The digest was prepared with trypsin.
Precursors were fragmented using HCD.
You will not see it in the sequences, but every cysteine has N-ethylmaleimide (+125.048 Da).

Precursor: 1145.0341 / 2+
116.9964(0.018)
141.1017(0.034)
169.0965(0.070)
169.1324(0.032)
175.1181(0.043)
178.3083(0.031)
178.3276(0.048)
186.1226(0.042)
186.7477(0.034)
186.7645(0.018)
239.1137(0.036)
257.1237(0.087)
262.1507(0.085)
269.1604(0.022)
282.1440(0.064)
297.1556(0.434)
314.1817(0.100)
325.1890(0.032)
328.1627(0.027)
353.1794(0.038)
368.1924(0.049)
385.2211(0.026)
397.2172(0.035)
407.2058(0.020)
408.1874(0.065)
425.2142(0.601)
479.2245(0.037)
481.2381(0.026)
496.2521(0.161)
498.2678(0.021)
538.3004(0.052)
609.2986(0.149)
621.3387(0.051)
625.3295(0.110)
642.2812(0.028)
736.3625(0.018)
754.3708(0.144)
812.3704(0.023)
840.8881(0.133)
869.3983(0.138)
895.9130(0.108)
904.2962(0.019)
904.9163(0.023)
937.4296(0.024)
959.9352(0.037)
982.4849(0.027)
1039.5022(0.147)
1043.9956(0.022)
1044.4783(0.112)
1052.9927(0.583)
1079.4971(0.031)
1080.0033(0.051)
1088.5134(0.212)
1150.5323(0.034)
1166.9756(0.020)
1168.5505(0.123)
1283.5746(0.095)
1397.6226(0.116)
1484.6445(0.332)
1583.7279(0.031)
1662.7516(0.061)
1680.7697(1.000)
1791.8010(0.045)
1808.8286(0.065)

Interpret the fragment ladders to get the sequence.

Precursor m/z 1145.0341, charge 2+, neutral mass 2288.054 Da.

Reading from the C-terminal end, the y series starts at water plus a proton (19.018):
y1 175.1181: +156.1003 = R
y2 262.1507: +87.0326 = S
y3 425.2142: +163.0635 = Y
y4 538.3004: +113.0862 = L/I
y5 625.3295: +87.0291 = S
y6 754.3708: +129.0413 = E
y7 869.3983: +115.0275 = D
y8 982.4849: +113.0866 = L/I
y9 1039.5022: +57.0173 = G
y10 1168.5505: +129.0483 = E
y11 1283.5746: +115.0241 = D
y12 1397.6226: +114.0480 = N
y13 1484.6445: +87.0219 = S
y14 1583.7279: +99.0834 = V
y15 1680.7697: +97.0418 = P
y16 1808.8286: +128.0589 = Q
Subtracting the last y ion from MH+: 480.23 = a stretch of undetermined residues

b series, read from the N-terminus, starting from a proton (1.007):
b 282.1440: +281.1367 = a stretch of undetermined residues
b 353.1794: +71.0354 = A
b 481.2381: +128.0587 = Q
b 609.2986: +128.0605 = Q

The steps fix (281.1367 Da)AQQPVSNDEGLDESLYSR, where a mass stands for residues that they leave open. L = Leu or Ile.

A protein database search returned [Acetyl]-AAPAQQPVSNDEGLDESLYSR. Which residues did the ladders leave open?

281.1367 = [Acetyl]-AAP (calculated 281.138)
Total: 2288.056 Da calculated, 2288.054 Da from the precursor.

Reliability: 0.99
Identified fragments: 141.1017 is int(AP-CO); 169.0965 is int(AP); 175.1181 is y1; 257.1237 is int(QQ); 262.1507 is y2; 282.1440 is b3; 297.1556 is int(PAQ); 325.1890 is a4; 328.1627 is int(AQQ); 353.1794 is b4; 368.1924 is int(APAQ); 407.2058 is y3-H2O; 408.1874 is y3-NH3; 425.2142 is y3; 481.2381 is b5; 538.3004 is y4; 609.2986 is b6; 621.3387 is int(PAQQPV); 625.3295 is y5; 736.3625 is y6-H2O; 754.3708 is y6; 840.8881 is y15(2+); 869.3983 is y7; 895.9130 is y16-H2O(2+); 904.9163 is y16(2+); 959.9352 is y17-H2O(2+); 982.4849 is y8; 1039.5022 is y9; 1043.9956 is y19-H2O(2+); 1044.4783 is y19-NH3(2+); 1052.9927 is y19(2+); 1079.4971 is y20-H2O(2+); 1080.0033 is y20-NH3(2+); 1088.5134 is y20(2+); 1150.5323 is y10-H2O; 1168.5505 is y10; 1283.5746 is y11; 1397.6226 is y12; 1484.6445 is y13; 1583.7279 is y14; 1662.7516 is y15-H2O; 1680.7697 is y15; 1791.8010 is y16-NH3; 1808.8286 is y16